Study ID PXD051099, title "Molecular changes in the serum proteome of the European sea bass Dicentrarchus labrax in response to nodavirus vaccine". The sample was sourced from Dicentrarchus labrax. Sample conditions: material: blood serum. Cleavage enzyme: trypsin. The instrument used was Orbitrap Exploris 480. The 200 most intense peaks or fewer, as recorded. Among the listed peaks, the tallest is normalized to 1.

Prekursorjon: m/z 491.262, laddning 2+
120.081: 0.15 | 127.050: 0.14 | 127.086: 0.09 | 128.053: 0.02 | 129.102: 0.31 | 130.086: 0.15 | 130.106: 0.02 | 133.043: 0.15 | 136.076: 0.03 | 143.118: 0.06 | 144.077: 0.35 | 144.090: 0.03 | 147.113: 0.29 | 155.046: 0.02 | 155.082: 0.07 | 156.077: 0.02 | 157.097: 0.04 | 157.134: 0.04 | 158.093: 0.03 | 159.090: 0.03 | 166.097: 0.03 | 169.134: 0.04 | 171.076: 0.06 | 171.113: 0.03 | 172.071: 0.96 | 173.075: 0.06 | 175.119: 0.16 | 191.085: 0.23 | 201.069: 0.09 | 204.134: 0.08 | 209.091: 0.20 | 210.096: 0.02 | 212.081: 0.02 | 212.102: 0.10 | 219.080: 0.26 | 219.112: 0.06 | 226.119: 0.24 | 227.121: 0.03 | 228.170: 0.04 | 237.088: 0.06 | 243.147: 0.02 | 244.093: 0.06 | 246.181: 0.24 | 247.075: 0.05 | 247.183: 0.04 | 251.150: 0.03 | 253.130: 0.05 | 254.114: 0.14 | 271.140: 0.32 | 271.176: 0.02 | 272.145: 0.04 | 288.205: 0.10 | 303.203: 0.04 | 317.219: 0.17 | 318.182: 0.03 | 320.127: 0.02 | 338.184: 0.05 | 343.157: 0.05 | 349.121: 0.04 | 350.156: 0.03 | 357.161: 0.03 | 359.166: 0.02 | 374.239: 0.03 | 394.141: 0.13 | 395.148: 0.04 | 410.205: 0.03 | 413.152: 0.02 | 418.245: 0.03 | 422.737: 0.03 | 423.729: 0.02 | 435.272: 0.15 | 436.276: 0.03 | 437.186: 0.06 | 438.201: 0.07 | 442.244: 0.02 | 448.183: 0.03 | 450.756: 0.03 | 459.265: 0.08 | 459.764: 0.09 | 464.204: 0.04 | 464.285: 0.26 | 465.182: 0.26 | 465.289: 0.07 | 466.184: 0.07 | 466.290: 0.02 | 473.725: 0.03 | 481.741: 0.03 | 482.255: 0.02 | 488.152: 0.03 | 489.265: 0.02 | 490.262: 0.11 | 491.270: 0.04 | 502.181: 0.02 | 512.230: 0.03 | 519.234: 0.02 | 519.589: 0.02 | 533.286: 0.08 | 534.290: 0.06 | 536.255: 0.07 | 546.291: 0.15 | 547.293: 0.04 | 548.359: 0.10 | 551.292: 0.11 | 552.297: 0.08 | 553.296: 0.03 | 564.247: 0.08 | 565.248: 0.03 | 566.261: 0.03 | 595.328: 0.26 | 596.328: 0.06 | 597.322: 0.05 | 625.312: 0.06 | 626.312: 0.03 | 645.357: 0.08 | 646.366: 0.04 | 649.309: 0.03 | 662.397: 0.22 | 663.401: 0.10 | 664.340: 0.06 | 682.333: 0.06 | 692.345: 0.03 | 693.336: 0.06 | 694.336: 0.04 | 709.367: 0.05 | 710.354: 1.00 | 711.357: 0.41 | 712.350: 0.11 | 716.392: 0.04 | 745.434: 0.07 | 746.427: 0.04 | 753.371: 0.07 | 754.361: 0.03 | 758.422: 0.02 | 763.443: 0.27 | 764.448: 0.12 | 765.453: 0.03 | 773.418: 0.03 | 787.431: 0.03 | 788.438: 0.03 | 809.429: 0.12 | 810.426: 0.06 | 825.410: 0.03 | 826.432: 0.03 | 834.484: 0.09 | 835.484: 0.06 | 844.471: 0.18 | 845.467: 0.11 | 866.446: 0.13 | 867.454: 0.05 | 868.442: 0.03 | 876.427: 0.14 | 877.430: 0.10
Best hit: M(+15.99)ATNLFIR
Certainty: secure, 99%
Other candidates: none close
Molecular formula: C43H72N12O12S | Calculated mass: 980.5113 Da | Share of listed intensity explained: 19% | Backbone bonds with an ion: 7 of 7 | Precursor neutral mass: 980.509 Da
Fragment assignments: 120.081 imm(F), 155.082 b2-CH4SO, 158.093 y1-NH3, 175.119 y1, 191.085 a2, 201.069 b2-H2O, 219.080 b2, 271.176 y2-NH3, 288.205 y2, 320.127 b3, 418.245 y3-NH3, 435.272 y3, 436.276 y3 iso1, 459.265 precursor-CH4SO²⁺, 459.764 precursor-CH4SO²⁺ iso1, 482.255 precursor-H2O²⁺, 548.359 y4, 662.397 y5, 663.401 y5 iso1, 745.434 y6-H2O, 746.427 y6-NH3, 763.443 y6, 764.448 y6 iso1, 765.453 y6 iso2, 834.484 y7, 835.484 y7 iso1
Probably co-isolated: AHGATIMAAVGDAVGK, 3+, precursor 490.26. Ions: 147.113 y1, 204.134 y2, 303.203 y3, 374.239 y4, 489.265 y5, 546.291 y6, 551.292 b6, 645.357 y7, 682.333 b7, 716.392 y8, 753.371 b8, 787.431 y9